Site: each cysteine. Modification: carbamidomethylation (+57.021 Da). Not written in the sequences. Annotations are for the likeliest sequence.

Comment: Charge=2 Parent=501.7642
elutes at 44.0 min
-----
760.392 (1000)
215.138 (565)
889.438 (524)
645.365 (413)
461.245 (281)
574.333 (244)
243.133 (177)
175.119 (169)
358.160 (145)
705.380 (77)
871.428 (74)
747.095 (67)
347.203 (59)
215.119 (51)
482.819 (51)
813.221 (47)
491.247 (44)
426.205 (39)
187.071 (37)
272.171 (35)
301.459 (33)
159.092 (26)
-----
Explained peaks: 760.392 [y(7)], 215.138 [a(2)], 889.438 [y(8)], 645.365 [y(6)], 461.245 [y(4)], 574.333 [y(5)], 243.133 [b(2)], 175.119 [y(1)], 358.160 [b(3)], 871.428 [y(8)-H2O], 347.203 [y(3)], 187.071 [internal DA]
First choice: IEDALNATR, 99%
Chemical formula: C41H71N13O16
Calculated monoisotopic mass: 1001.5142 Da
Precursor mass error: -0.3 ppm
Backbone bonds with an ion: 7 of 8
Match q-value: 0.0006
Measured neutral mass: 1001.514 Da
Order not shown by the fragments: A7-T8

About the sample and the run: The peptides come from proteins digested with trypsin. The mass spectrometer was Q Exactive.